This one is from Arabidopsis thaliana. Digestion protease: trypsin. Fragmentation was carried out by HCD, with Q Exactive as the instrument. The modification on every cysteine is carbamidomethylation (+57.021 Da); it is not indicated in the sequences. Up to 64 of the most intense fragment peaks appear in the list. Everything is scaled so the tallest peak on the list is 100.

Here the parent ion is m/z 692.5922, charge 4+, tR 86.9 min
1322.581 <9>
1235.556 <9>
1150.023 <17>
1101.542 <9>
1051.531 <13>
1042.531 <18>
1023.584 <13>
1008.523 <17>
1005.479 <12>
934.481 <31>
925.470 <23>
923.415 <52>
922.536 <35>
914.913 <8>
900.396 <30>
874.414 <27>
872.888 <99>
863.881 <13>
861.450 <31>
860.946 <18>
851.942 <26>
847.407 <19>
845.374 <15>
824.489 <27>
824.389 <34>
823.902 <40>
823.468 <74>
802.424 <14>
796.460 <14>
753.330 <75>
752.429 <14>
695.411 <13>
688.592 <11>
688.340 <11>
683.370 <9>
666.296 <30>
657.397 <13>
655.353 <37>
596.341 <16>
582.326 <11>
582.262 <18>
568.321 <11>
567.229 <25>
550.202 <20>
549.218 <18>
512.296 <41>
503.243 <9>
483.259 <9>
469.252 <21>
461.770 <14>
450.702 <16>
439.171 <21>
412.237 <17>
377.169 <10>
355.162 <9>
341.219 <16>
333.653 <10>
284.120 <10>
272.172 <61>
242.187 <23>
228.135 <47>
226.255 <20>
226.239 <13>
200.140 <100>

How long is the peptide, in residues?
A total of 25 residues.

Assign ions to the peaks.
a2 200.140, b2 228.135, internal-LK 242.187, y2 272.172, y4^2+ 284.120, y5^2+ 333.653, b3 341.219, internal-PADA 355.162, y6^2+ 377.169, b8^2+ 412.237, y3 439.171, y7^2+ 450.702, b9^2+ 461.770, y4-H3PO4 469.252, b10^2+ 512.296, y4-H2O 549.218, y4-NH3 550.202, y4 567.229, y5-H3PO4 568.321, y15^3+ 582.262, y6-H3PO4 655.353, y5 666.296, precursor-NH3^4+ 688.340, precursor-NH3^4+ iso1 688.592, b7 752.429, y6 753.330, y7-H3PO4 802.424, b8 823.468, y15-H3PO4^2+ 823.902, y23^3+ 847.407, b17-H2O^2+ 851.942, b17^2+ 860.946, b17^2+ iso1 861.450, y15-H2O^2+ 863.881, y15^2+ 872.888, y7 900.396, b9 922.536, y16^2+ 923.415, b18-H2O^2+ 925.470, b18^2+ 934.481, b10 1023.584, b20-H2O^2+ 1042.531, b20^2+ 1051.531, y21^2+ 1150.023, y10 1235.556, y11 1322.581

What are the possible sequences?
{"NILKPADAVTPSTHSSTFFSVQS[Phospho]PR": "very high"}

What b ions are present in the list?
b2, b3, b7, b8, b9, b10, b17, b18 and b20.